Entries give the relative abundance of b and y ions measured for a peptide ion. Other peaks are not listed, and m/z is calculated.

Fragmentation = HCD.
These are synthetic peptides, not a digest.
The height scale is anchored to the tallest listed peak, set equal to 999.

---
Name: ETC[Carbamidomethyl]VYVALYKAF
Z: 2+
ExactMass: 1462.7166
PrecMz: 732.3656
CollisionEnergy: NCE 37
ms2:
  166.09: 366  # y1
  231.10: 140  # b2
  237.12: 163  # y2
  365.22: 999  # y3
  391.13: 397  # b3
  490.20: 136  # b4
  528.28: 335  # y4
  641.37: 111  # y5
  653.26: 40  # b5
  712.40: 156  # y6
  752.33: 18  # b6
  811.47: 81  # y7
  823.37: 20  # b7
  974.53: 82  # y8
  1233.63: 13  # y10

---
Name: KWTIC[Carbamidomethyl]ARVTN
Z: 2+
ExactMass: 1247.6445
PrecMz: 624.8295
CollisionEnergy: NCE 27
ms2:
  133.06: 452  # y1
  234.11: 82  # y2
  315.18: 178  # b2
  416.23: 86  # b3
  558.80: 322  # b9++
  560.32: 74  # y5
  560.78: 132  # y9++
  720.35: 311  # y6
  833.43: 270  # y7
  934.48: 999  # y8
  1120.56: 580  # y9

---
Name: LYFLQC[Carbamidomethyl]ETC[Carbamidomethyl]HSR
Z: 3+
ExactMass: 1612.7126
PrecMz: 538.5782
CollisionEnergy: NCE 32
ms2:
  175.12: 130  # y1
  262.15: 280  # y2
  277.15: 577  # b2
  280.12: 11  # y4++
  330.65: 49  # y5++
  395.17: 18  # y6++
  399.21: 260  # y3
  424.22: 148  # b3
  475.18: 262  # y7++
  537.31: 13  # b4
  559.24: 238  # y4
  595.76: 605  # y9++
  660.29: 497  # y5
  669.29: 678  # y10++
  750.82: 166  # y11++
  789.33: 412  # y6
  949.36: 999  # y7
  1077.42: 493  # y8
  1190.50: 123  # y9